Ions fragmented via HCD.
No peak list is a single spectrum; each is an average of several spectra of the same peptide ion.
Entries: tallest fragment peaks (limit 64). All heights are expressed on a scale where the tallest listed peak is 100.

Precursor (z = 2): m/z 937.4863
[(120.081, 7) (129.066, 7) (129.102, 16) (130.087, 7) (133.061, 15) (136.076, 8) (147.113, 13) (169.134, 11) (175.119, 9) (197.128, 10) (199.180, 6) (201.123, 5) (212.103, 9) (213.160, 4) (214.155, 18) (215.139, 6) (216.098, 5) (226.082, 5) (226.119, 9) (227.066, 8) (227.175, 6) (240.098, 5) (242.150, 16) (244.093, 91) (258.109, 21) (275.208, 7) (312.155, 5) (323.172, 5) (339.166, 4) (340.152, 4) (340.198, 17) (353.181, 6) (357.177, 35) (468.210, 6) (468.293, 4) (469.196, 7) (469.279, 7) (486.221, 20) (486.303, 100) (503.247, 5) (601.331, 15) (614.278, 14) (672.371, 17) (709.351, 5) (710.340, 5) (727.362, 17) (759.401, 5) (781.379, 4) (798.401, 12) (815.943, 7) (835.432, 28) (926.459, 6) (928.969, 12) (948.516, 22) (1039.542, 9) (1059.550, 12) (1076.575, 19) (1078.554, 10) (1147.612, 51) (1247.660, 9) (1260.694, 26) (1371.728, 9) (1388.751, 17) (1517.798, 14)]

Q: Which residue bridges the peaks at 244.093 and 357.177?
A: That is a gap of 113.084, so it matches leucine or isoleucine (L/I) (residue mass 113.084).

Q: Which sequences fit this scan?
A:
- DQLEQLAQLYADPNKK: near certain

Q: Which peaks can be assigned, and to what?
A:
y1-H2O: 129.102
y1-NH3: 130.087
imm Y: 136.076
y1: 147.113
internal PN: 212.103
internal QL-CO: 214.155
a2: 216.098
b2-H2O: 226.082
b2-NH3: 227.066
internal EQ-H2O: 240.098
internal QL: 242.150
b2: 244.093
internal EQ: 258.109
y2: 275.208
b3-H2O: 339.166
b3-NH3: 340.152
internal PNK: 340.198
b3: 357.177
b4-H2O: 468.210
y4-H2O: 468.293
b4-NH3: 469.196
y4-NH3: 469.279
b4: 486.221
y4: 486.303
y5: 601.331
b5: 614.278
y6: 672.371
b6-H2O: 709.351
b6-NH3: 710.340
b6: 727.362
y13++: 759.401
b7-NH3: 781.379
b7: 798.401
y14++: 815.943
y7: 835.432
b8: 926.459
precursor-NH3++: 928.969
y8: 948.516
b9: 1039.542
y9-NH3: 1059.550
y9: 1076.575
y10: 1147.612
y11: 1260.694
y12-NH3: 1371.728
y12: 1388.751
y13: 1517.798